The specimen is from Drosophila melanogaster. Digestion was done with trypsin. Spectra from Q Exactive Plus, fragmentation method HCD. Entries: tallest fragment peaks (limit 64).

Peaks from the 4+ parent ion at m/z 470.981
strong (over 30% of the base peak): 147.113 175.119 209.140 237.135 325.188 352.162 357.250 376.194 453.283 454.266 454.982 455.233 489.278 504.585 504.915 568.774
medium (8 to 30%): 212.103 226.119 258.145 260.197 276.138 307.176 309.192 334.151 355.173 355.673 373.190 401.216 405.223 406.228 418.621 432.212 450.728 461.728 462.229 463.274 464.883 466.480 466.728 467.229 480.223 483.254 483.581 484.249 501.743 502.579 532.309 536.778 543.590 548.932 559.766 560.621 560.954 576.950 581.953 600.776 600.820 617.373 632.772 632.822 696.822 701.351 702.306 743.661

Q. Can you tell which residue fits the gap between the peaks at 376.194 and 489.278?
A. They sit 113.084 apart, and that matches leucine or isoleucine (L/I) (residue mass 113.084).

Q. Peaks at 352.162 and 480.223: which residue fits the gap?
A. Gap of 128.061 observed, consistent with residue mass 128.059 for glutamine (Q).

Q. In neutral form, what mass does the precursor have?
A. First m/z − 1.00728, then × 4: 1879.895 Da.

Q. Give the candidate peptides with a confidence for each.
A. HVDQHKEQM(ox)DKLNSR, 99%

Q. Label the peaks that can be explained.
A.
y1+ 175.12
y3+ 376.19
y4+ 489.28
y5+ 617.37
y5++ 309.19
y9++ 568.77
y10++ 632.82
y11++ 701.35
y13+++ 548.93
y14+++ 581.95
b2+ 237.14
b3+ 352.16
b4+ 480.22
b6++ 373.19
b8++ 501.74
b10++ 632.77
b11++ 696.82
b11+++ 464.88
b12+++ 502.58
y9-CH4SO++ 536.78
y9-H2O++ 559.77
y10-CH4SO++ 600.82
b3-H2O+ 334.15
a2+ 209.14
p-CH4SO++++ 454.98
p-H2O++++ 466.48
p-NH3++++ 466.73
p-CH4SO++++ M+1 455.23